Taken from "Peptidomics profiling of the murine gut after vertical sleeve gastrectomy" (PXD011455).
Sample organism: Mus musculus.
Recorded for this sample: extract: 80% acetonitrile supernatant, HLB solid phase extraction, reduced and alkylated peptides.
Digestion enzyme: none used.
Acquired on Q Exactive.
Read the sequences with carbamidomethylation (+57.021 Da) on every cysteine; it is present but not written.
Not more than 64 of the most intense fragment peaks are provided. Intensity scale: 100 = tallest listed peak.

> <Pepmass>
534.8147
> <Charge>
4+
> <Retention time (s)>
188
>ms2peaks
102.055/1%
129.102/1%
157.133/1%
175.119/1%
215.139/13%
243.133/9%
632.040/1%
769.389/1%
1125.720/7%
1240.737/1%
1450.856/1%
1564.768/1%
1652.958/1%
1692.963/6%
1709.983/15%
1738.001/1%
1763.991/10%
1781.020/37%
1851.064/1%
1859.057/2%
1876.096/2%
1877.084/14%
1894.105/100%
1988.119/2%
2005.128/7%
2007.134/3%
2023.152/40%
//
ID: LELAGNAARDNKKTRIIPR
Estimated confidence: probable, 90%
Other contenders: n/a
Precursor error: +0.5 ppm
Share of listed intensity explained: 95%
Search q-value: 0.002
Order not shown by the fragments: N6-R9, N11-P18
Peaks accounted for:
102.055	Imm-E
175.119	y1
215.139	a2
243.133	b2
632.040	y17^3+
1125.720	y9
1240.737	y10
1450.856	y12-NH3
1652.958	y14
1692.963	y15-NH3
1709.983	y15
1763.991	y16-NH3
1781.020	y16
1876.096	y17-H2O
1877.084	y17-NH3
1894.105	y17
2005.128	y18-H2O
2023.152	y18